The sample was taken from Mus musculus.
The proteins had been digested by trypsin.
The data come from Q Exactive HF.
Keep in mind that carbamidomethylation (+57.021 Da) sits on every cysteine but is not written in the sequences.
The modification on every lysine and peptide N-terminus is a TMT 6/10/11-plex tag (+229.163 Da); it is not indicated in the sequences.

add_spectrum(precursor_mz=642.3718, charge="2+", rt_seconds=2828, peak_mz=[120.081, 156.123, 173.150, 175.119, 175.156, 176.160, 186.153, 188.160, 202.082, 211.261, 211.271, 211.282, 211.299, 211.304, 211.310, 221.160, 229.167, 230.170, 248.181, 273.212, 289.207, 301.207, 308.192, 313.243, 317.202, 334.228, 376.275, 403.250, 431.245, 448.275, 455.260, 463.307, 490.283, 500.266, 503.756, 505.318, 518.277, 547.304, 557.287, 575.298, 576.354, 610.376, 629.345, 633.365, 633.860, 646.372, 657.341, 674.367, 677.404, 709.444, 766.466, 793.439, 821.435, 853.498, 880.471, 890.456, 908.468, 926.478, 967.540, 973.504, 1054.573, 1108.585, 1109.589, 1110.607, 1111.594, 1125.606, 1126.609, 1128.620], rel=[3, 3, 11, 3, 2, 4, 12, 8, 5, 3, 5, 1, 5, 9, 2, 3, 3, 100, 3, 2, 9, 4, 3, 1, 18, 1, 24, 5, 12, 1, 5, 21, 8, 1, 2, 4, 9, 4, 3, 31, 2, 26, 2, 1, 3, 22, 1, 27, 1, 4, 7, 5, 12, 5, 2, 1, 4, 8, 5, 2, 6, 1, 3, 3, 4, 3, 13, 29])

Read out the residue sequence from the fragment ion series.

The precursor at m/z 642.3718, charge 2+, has a neutral mass of 1282.729 Da.

y-ion ladder, read starting at the C-terminus, from H2O plus a proton (19.018):
y1 376.275: +357.257 = K(+229.16)
y2 463.307: +87.032 = S
y3 610.376: +147.069 = F
y4 709.444: +99.068 = V
y5 766.466: +57.022 = G
y6 853.498: +87.032 = S
y7 967.540: +114.042 = N
Step from the last y ion to MH+: 316.20 = S with the terminal +229.16

From a start of one proton (1.007), the b ions read from the N-terminal end:
b1 317.202: +316.195 = S with the terminal +229.16
b2 431.245: +114.043 = N
b3 518.277: +87.032 = S
b4 575.298: +57.021 = G
b5 674.367: +99.069 = V
b6 821.435: +147.068 = F
b7 908.468: +87.033 = S
Last b ion to MH+ minus water: 357.26 = K(+229.16)

So the match is SNSGVFSK, and its mass works out to 1282.729 Da.

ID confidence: 99%
Peak identities: 120.08 F immonium, 202.08 internal NS, 230.17 intact tag, 289.21 a1, 317.20 b1, 376.28 y1, 403.25 a2, 431.25 b2, 463.31 y2, 490.28 a3, 500.27 b3-H2O, 518.28 b3, 547.30 a4, 557.29 b4-H2O, 575.30 b4, 610.38 y3, 633.37 p-H2O^2+, 633.86 p-NH3^2+, 646.37 a5, 657.34 b5-NH3, 674.37 b5, 709.44 y4, 766.47 y5, 793.44 a6, 821.44 b6, 853.50 y6, 880.47 a7, 890.46 b7-H2O, 908.47 b7, 967.54 y7